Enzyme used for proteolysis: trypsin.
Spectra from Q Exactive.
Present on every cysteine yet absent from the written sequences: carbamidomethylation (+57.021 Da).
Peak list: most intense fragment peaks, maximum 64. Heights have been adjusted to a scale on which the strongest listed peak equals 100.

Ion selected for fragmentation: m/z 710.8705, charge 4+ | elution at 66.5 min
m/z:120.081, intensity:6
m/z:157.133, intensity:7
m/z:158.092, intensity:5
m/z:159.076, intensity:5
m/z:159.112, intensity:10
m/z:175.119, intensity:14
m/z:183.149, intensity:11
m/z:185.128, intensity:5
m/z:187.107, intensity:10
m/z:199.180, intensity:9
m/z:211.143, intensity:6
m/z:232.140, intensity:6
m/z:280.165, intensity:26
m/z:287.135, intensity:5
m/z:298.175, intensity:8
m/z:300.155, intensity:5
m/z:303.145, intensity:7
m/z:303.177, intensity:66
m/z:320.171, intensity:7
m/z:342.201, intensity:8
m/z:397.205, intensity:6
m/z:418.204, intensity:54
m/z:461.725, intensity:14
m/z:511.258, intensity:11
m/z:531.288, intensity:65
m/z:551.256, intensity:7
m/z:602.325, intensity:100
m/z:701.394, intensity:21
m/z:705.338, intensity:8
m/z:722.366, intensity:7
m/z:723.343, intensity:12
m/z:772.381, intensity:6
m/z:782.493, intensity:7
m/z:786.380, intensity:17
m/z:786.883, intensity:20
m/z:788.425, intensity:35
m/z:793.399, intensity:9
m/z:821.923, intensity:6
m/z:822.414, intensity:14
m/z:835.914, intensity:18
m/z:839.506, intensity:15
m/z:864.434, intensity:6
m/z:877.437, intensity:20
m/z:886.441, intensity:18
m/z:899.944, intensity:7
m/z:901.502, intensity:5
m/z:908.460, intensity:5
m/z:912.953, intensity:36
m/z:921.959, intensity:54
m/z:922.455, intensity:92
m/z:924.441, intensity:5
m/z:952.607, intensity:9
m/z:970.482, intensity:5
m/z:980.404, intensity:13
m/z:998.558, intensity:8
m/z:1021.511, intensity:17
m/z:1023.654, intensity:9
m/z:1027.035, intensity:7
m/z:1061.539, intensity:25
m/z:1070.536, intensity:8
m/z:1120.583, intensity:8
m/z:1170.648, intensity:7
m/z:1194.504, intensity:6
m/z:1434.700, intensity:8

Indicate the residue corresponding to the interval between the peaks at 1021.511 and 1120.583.
The spacing of 99.072 matches valine (V), whose residue mass is 99.068.

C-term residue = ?
R (arginine).

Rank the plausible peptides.
YRPASFAEVVGQEHVTAPLSVALDAGR, high, 99%

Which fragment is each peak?
120.081 (imm F) | 157.133 (int AL-CO) | 158.092 (y1-NH3) | 159.076 (int AS) | 159.112 (int SV-CO) | 175.119 (y1) | 183.149 (int PL-CO) | 185.128 (int AL) | 187.107 (int SV) | 211.143 (int PL) | 232.140 (y2) | 280.165 (int PLS-H2O) | 298.175 (int PLS) | 300.155 (int AEV) | 303.145 (b2-NH3) | 303.177 (y3) | 320.171 (b2) | 397.205 (b7(2+)) | 418.204 (y4) | 461.725 (b8(2+)) | 511.258 (b9(2+)) | 531.288 (y5) | 602.325 (y6) | 701.394 (y7) | 705.338 (b6-NH3) | 722.366 (b6) | 786.380 (b14(2+)) | 786.883 (b14(2+) M+1) | 788.425 (y8) | 793.399 (b7) | 835.914 (b15(2+)) | 877.437 (b16-H2O(2+)) | 886.441 (b16(2+)) | 901.502 (y9) | 912.953 (b17-H2O(2+)) | 921.959 (b17(2+)) | 922.455 (b17(2+) M+1) | 970.482 (b18(2+)) | 998.558 (y10) | 1021.511 (b9) | 1027.035 (b19(2+)) | 1061.539 (b20-H2O(2+)) | 1070.536 (b20(2+)) | 1120.583 (b10) | 1170.648 (y12) | 1434.700 (b13)

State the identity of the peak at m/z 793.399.
The signal at m/z 793.399 corresponds to b7, namely the first 7 residues (YRPASFA), charge 1+.